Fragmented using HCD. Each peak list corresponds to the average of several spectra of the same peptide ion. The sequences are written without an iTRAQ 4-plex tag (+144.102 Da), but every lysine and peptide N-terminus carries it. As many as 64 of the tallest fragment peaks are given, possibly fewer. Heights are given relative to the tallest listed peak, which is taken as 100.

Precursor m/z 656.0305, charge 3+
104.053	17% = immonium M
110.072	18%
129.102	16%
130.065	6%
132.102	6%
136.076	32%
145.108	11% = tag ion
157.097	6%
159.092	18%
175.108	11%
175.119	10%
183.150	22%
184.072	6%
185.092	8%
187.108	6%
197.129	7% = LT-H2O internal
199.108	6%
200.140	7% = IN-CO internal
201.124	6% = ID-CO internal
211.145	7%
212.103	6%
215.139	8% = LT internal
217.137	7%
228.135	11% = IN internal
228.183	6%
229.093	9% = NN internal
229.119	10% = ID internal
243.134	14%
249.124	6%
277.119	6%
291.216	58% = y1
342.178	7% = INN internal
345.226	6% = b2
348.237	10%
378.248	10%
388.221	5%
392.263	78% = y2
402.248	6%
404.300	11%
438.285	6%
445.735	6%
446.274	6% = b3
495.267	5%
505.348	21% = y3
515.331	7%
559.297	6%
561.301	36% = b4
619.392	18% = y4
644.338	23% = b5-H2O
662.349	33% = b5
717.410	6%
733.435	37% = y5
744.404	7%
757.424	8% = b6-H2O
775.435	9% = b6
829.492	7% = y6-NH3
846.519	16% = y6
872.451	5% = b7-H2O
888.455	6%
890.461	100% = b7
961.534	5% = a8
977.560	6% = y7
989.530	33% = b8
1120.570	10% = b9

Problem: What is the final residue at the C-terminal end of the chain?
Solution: The residue is lysine (K).

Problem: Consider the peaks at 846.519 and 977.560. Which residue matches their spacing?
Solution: The gap is 131.041, which matches methionine (M), residue mass 131.040.

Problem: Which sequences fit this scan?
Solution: {"SLTDTIDVMINNITK": "secure, 99%"}

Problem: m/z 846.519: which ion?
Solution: The signal at m/z 846.519 corresponds to y6, namely the last 6 residues (INNITK), charge 1+.

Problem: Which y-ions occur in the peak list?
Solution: y1, y2, y3, y4, y5, y6 and y7.

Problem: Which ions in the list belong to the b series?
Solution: b2, b3, b4, b5, b6, b7, b8 and b9.